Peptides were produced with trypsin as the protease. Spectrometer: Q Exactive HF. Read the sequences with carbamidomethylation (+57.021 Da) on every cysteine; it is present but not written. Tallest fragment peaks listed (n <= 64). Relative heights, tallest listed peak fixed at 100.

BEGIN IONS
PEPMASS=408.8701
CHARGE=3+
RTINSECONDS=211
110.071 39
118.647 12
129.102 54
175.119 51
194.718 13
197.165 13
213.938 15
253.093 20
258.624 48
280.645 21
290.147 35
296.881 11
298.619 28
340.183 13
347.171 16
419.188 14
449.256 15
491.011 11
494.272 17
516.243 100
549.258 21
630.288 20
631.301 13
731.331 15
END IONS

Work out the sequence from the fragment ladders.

From precursor m/z 408.8701 and charge 3+, the neutral mass comes to 1223.588 Da.

Beginning at water plus a proton (19.018), read the y ions from the C-terminus:
y1 175.119: +156.101 = R
y2 290.147: +115.028 = D
y3 419.188: +129.041 = E
y4 516.243: +97.055 = P
y5 630.288: +114.045 = N
y6 731.331: +101.043 = T
Step from the final y ion to the whole peptide (MH+): 493.26 = a gap (residues unknown)

Result: <gap 493.26>TNPEDR, incomplete where a mass is shown.

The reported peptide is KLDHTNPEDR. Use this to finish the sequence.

KLDH accounts for the 493.26 gap (calc. 493.265).
Whole peptide: calculated 1223.589 Da, measured 1223.588.

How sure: 0.99
Ions assigned: 516.243 is y4 | 175.119 is y1 | 258.624 is y4^2 | 110.071 is Imm-H | 290.147 is y2 | 630.288 is y5 | 253.093 is internal DH | 494.272 is b4 | 731.331 is y6 | 419.188 is y3 | 340.183 is b3-NH3